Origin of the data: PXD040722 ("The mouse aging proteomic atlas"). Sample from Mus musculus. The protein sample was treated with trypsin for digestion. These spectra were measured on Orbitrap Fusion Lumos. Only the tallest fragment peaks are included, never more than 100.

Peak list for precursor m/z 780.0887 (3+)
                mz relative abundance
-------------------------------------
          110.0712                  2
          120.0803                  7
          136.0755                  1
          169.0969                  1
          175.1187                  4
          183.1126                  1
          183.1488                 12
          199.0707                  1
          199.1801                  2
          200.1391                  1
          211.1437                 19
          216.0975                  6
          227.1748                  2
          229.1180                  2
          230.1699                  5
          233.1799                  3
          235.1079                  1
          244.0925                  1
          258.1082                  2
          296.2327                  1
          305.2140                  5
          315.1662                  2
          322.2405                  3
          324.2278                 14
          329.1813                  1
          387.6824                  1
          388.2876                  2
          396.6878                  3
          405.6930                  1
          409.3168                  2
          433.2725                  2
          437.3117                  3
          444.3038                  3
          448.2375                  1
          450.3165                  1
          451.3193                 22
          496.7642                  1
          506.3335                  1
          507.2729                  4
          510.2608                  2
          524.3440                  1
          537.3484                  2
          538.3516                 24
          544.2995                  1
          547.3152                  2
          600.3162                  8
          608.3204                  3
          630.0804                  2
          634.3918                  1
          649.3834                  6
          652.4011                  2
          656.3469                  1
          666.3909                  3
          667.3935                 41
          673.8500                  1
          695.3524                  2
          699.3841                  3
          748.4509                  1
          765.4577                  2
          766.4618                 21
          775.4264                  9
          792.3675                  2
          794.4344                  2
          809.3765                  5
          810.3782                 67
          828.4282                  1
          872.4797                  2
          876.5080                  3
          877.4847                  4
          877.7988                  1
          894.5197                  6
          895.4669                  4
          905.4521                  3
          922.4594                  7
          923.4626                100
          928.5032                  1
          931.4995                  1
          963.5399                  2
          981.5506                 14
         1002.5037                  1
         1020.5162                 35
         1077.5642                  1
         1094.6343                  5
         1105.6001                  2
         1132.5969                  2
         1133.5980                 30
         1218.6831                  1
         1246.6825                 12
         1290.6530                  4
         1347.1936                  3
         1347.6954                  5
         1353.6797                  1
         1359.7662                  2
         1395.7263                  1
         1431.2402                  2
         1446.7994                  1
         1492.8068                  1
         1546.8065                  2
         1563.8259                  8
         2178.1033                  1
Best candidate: [+304.2071]-QNLDPLFEQYINN[+0.9840]LRR (40%); [+304.2071]-QNLDPLFEQYIN[+0.9840]NLRR (25%); anything else (35%)
Same sequence; the site is what is uncertain.
Fragment matches under the best match: [(120.08, "imm F"), (136.08, "imm Y"), (175.12, "y1"), (305.21, "cleaved tag"), (433.27, "b1"), (444.30, "y3"), (547.32, "b2"), (656.35, "y5-NH3"), (775.43, "b4"), (872.48, "b5"), (1353.68, "y10"), (1546.81, "y12-NH3"), (1563.83, "y12")]